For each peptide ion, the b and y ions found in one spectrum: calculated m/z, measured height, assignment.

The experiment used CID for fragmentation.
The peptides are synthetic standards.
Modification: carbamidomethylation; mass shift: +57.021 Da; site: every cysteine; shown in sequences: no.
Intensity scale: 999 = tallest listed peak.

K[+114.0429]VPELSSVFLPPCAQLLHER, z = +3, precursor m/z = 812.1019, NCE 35
304.162 = 20 (y2),
341.200 = 20 (b5^2+),
342.214 = 250 (b2),
428.232 = 10 (b7^2+),
439.266 = 20 (b3),
441.220 = 50 (y3),
477.766 = 30 (b8^2+),
513.761 = 30 (y8^2+),
551.301 = 70 (b9^2+),
554.305 = 40 (y4),
562.287 = 50 (y9^2+),
568.309 = 30 (b4),
607.843 = 30 (b10^2+),
610.814 = 679 (y10^2+),
656.369 = 20 (b11^2+),
667.389 = 80 (y5),
681.393 = 70 (b5),
704.895 = 30 (b12^2+),
740.890 = 80 (y12^2+),
768.425 = 100 (b6),
784.911 = 90 (b13^2+),
790.424 = 90 (y13^2+),
795.447 = 70 (y6),
820.429 = 10 (b14^2+),
833.940 = 40 (y14^2+),
855.457 = 80 (b7),
866.484 = 20 (y7),
877.456 = 60 (y15^2+),
884.459 = 40 (b15^2+),
933.998 = 100 (y16^2+),
941.001 = 20 (b16^2+),
954.525 = 60 (b8),
997.543 = 10 (b17^2+),
998.520 = 30 (y17^2+),
1026.515 = 20 (y8),
1047.046 = 999 (y18^2+),
1066.072 = 20 (b18^2+),
1096.580 = 40 (y19^2+),
1101.594 = 80 (b9),
1123.568 = 80 (y9),
1130.593 = 30 (b19^2+),
1214.678 = 210 (b10),
1220.620 = 480 (y10),
1333.704 = 20 (y11),
1480.773 = 20 (y12)

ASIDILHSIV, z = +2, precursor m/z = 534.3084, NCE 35
387.187 = 26 (b4),
419.227 = 53 (b8^2+),
455.261 = 158 (y4),
475.769 = 999 (b9^2+),
500.271 = 79 (b5),
568.345 = 105 (y5),
613.356 = 53 (b6),
681.429 = 53 (y6),
750.414 = 53 (b7),
796.456 = 105 (y7),
837.446 = 131 (b8),
909.540 = 53 (y8),
950.531 = 815 (b9)

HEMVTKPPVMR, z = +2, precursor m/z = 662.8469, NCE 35
267.109 = 180 (b2),
398.149 = 130 (b3),
460.737 = 20 (b8^2+),
497.218 = 310 (b4),
502.281 = 50 (y4),
529.796 = 180 (y9^2+),
575.791 = 20 (b10^2+),
594.317 = 180 (y10^2+),
598.265 = 350 (b5),
599.333 = 999 (y5),
726.360 = 280 (b6),
727.428 = 250 (y6),
828.476 = 519 (y7),
927.544 = 290 (y8),
1019.534 = 10 (b9),
1058.585 = 490 (y9),
1150.575 = 60 (b10),
1187.628 = 50 (y10)

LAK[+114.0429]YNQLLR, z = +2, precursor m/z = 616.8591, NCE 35
175.119 = 20 (y1),
288.203 = 90 (y2),
401.287 = 100 (y3),
427.266 = 420 (b3),
524.799 = 999 (y7^2+),
529.346 = 70 (y4),
529.803 = 20 (b8^2+),
560.317 = 460 (y8^2+),
590.330 = 120 (b4),
643.389 = 240 (y5),
704.373 = 30 (b5),
806.452 = 639 (y6),
832.431 = 40 (b6),
945.515 = 60 (b7),
1048.590 = 50 (y7),
1058.599 = 100 (b8)

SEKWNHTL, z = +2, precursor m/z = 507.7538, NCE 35
217.082 = 121 (b2),
233.150 = 151 (y2),
345.177 = 61 (b3),
370.208 = 91 (y3),
391.683 = 212 (b6^2+),
399.716 = 394 (y6^2+),
442.206 = 999 (b7^2+),
464.238 = 30 (y7^2+),
484.251 = 121 (y4),
531.256 = 91 (b4),
645.299 = 61 (b5),
670.331 = 272 (y5),
782.358 = 242 (b6),
798.426 = 182 (y6)

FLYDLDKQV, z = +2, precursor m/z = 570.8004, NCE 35
246.145 = 70 (y2),
261.160 = 460 (b2),
374.240 = 90 (y3),
424.223 = 120 (b3),
440.724 = 90 (y7^2+),
448.232 = 10 (b7^2+),
489.267 = 250 (y4),
497.266 = 20 (y8^2+),
512.261 = 839 (b8^2+),
539.250 = 190 (b4),
602.351 = 140 (y5),
652.334 = 160 (b5),
717.378 = 290 (y6),
767.361 = 140 (b6),
880.441 = 999 (y7),
895.456 = 390 (b7),
993.525 = 20 (y8),
1023.515 = 420 (b8)

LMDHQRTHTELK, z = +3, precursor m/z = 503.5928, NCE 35
147.113 = 20 (y1),
245.132 = 30 (b2),
260.197 = 280 (y2),
360.159 = 50 (b3),
391.192 = 10 (b6^2+),
441.716 = 10 (b7^2+),
442.751 = 30 (y7^2+),
490.287 = 30 (y4),
497.218 = 110 (b4),
510.246 = 20 (b8^2+),
560.769 = 30 (b9^2+),
575.310 = 340 (y9^2+),
625.276 = 999 (b5),
627.346 = 20 (y5),
632.823 = 799 (y10^2+),
681.833 = 250 (b11^2+),
698.344 = 300 (y11^2+),
728.394 = 10 (y6)

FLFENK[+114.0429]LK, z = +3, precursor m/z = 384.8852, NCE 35
147.113 = 30 (y1),
260.197 = 80 (y2),
261.160 = 180 (b2),
308.692 = 10 (y4^2+),
373.214 = 20 (y5^2+),
408.228 = 10 (b3),
446.748 = 999 (y6^2+),
502.335 = 10 (y3),
503.290 = 110 (y7^2+),
537.271 = 20 (b4),
616.378 = 40 (y4),
892.489 = 20 (y6)

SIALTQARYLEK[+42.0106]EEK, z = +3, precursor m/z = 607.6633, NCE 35
201.123 = 100 (b2),
272.160 = 60 (b3),
385.245 = 30 (b4),
421.248 = 20 (b8^2+),
486.292 = 10 (b5),
502.780 = 20 (b9^2+),
559.322 = 40 (b10^2+),
568.801 = 20 (y8^2+),
575.304 = 20 (y4),
668.349 = 80 (y10^2+),
704.346 = 30 (y5),
718.873 = 330 (y11^2+),
775.415 = 280 (y12^2+),
810.933 = 999 (y13^2+),
817.430 = 10 (y6),
837.938 = 10 (b14^2+),
841.489 = 10 (b8),
980.494 = 20 (y7)

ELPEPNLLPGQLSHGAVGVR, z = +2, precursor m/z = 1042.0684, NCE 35
558.336 = 40 (y6),
589.325 = 20 (y12^2+),
645.867 = 20 (y13^2+),
680.325 = 20 (b6),
695.395 = 30 (y7),
782.427 = 50 (y8),
793.409 = 30 (b7),
807.957 = 340 (y16^2+),
895.511 = 40 (y9),
906.493 = 130 (b8),
921.005 = 500 (y18^2+),
977.547 = 60 (y19^2+),
1023.569 = 50 (y10),
1080.591 = 20 (y11),
1177.644 = 999 (y12),
1290.728 = 150 (y13),
1301.710 = 10 (b12),
1403.812 = 30 (y14),
1525.801 = 20 (b14),
1614.907 = 70 (y16),
1752.928 = 20 (b17),
1909.018 = 10 (b19)

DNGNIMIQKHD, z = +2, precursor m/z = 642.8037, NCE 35
230.077 = 30 (b2),
271.104 = 150 (y2),
287.099 = 20 (b3),
320.674 = 10 (y5^2+),
399.199 = 130 (y3),
401.142 = 70 (b4),
442.737 = 20 (y7^2+),
499.758 = 50 (y8^2+),
507.755 = 50 (b9^2+),
514.226 = 240 (b5),
527.257 = 190 (y4),
528.269 = 260 (y9^2+),
576.285 = 250 (b10^2+),
585.290 = 999 (y10^2+),
758.350 = 80 (b7),
771.382 = 440 (y6),
884.466 = 130 (y7),
886.409 = 50 (b8),
998.509 = 40 (y8),
1014.504 = 30 (b9),
1055.530 = 60 (y9)

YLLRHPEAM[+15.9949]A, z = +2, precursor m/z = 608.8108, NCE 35
237.090 = 50 (y2),
277.155 = 90 (b2),
308.127 = 110 (y3),
414.195 = 20 (y7^2+),
437.170 = 20 (y4),
455.251 = 120 (b7^2+),
470.737 = 240 (y8^2+),
490.769 = 350 (b8^2+),
527.279 = 100 (y9^2+),
534.223 = 689 (y5),
546.340 = 310 (b4),
564.287 = 999 (b9^2+),
671.282 = 140 (y6),
683.399 = 879 (b5),
780.452 = 20 (b6),
827.383 = 100 (y7),
909.494 = 280 (b7),
940.467 = 170 (y8),
980.531 = 150 (b8)

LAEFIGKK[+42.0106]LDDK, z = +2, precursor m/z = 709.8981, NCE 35
262.140 = 350 (y2),
314.171 = 110 (b3),
377.167 = 80 (y3),
423.240 = 20 (y7^2+),
461.239 = 200 (b4),
479.782 = 20 (y8^2+),
490.251 = 110 (y4),
521.818 = 10 (b9^2+),
553.316 = 280 (y9^2+),
574.324 = 90 (b5),
579.332 = 20 (b10^2+),
617.838 = 340 (y10^2+),
631.345 = 30 (b6),
636.845 = 20 (b11^2+),
653.356 = 220 (y11^2+),
660.356 = 240 (y5),
759.440 = 50 (b7),
788.451 = 140 (y6),
845.473 = 999 (y7),
929.545 = 120 (b8),
958.557 = 410 (y8),
1042.630 = 160 (b9),
1105.625 = 210 (y9),
1157.656 = 879 (b10),
1234.668 = 90 (y10),
1272.683 = 240 (b11)